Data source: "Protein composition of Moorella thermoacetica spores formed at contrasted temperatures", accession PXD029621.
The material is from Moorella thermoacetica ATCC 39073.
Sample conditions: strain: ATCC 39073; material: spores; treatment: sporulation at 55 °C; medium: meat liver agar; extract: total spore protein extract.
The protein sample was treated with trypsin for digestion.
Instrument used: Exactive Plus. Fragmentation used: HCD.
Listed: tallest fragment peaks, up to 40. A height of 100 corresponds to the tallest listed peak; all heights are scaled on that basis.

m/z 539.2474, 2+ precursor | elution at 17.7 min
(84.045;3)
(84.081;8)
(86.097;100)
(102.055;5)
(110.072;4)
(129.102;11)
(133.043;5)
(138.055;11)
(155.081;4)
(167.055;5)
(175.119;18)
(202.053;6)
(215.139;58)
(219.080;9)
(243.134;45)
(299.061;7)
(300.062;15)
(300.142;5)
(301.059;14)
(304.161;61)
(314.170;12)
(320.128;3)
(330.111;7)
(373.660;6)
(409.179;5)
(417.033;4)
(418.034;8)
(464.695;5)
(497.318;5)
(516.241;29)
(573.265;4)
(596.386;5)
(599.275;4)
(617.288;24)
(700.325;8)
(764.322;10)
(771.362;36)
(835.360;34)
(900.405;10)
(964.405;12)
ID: IEAM(ox)TPDER
Posterior probability: 0.99
Modifications: oxidation on M4
Calculated monoisotopic mass: 1076.4808 Da
Mass error: -0.5 ppm
Share of listed intensity explained: 80%
Precursor neutral mass: 1076.480 Da
Residues whose order the peaks leave open: P6-D7
Ions assigned: y1 +R = 175.119 | y2 +E = 304.161 | y4 +PD = 516.241 | y5 +T = 617.288 | y6 +M(ox) = 764.322 | y7 +A = 835.360 | y8 +E = 964.405 | b2 +IE = 243.134 | b3 +A = 314.170 | y5-H2O = 599.275 | y5-H2O++ = 300.142 | y6-CH4SO = 700.325 | y6-H2O++ = 373.660 | y7-CH4SO = 771.362 | y7-H2O++ = 409.179 | y8-CH4SO = 900.405 | a2 = 215.139 | internal AM(ox) = 219.080 | internal AM(ox)T = 320.128 | imm. E-H2O = 84.045 | imm. L/I = 86.097 | imm. E = 102.055